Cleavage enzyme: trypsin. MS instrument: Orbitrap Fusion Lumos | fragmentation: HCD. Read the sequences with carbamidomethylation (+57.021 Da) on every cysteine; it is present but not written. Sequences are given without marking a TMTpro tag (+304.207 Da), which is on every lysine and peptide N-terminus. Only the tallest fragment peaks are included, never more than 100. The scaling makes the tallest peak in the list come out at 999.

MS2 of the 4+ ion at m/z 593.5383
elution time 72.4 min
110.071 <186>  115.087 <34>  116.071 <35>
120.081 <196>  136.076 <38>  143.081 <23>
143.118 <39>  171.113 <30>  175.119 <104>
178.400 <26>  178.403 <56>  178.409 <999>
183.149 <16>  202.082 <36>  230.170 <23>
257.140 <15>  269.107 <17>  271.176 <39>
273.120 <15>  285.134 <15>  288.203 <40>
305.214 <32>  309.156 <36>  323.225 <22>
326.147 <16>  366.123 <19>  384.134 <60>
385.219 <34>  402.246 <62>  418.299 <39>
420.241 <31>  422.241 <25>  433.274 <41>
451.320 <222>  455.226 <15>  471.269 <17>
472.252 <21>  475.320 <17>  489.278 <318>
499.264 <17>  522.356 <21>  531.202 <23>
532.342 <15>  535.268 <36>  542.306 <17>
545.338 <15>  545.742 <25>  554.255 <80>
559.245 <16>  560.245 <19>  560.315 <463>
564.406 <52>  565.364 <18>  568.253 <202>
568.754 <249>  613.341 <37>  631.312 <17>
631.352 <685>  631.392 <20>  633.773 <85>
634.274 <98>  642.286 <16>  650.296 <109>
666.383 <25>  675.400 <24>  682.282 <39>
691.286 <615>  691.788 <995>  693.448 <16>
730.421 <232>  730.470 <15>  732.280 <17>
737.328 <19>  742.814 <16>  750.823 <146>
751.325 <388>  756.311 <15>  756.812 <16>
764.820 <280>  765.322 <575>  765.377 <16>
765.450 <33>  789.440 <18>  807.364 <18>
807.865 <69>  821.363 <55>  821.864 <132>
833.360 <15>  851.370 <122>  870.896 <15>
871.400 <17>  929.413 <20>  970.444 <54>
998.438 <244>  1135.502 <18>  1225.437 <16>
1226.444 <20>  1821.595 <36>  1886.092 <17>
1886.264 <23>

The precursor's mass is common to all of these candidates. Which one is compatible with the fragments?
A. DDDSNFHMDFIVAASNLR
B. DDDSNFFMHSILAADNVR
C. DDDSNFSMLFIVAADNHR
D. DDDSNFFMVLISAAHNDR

Option A: DDDSNFHMDFIVAASNLR. Matched b and y ions stand at 20 for A, 9 for B, 7 for C and 7 for D.

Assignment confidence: very strong
Fragment annotation: [(110.07, "Imm-H"), (115.09, "int. AA-CO"), (120.08, "Imm-F"), (143.08, "int. AA"), (143.12, "int. VA-CO"), (171.11, "int. VA"), (175.12, "y1"), (202.08, "int. SN"), (257.14, "int. FH-CO"), (269.11, "int. HM"), (271.18, "y2-NH3"), (273.12, "int. ASN"), (285.13, "int. FH"), (288.20, "y2"), (305.21, "whole tag"), (384.13, "int. HMD"), (385.22, "y3-NH3"), (402.25, "y3"), (420.24, "b1"), (471.27, "y4-H2O"), (472.25, "y4-NH3"), (489.28, "y4"), (531.20, "int. FHMD"), (535.27, "b2"), (542.31, "y5-H2O"), (559.25, "b7-H2O++"), (560.32, "y5"), (568.25, "b7++"), (568.75, "b7++ iso1"), (613.34, "y6-H2O"), (631.35, "y6"), (633.77, "b8++"), (634.27, "b8++ iso1"), (650.30, "b3"), (682.28, "b9-H2O++"), (691.29, "b9++"), (691.79, "b9++ iso1"), (730.42, "y7"), (737.33, "b4"), (756.31, "b10-NH3++"), (756.81, "b10-NH3++ iso1"), (764.82, "b10++"), (821.36, "b11++"), (833.36, "b5-H2O"), (851.37, "b5"), (870.90, "b12++"), (871.40, "b12++ iso1"), (970.44, "a6"), (998.44, "b6"), (1135.50, "b7")]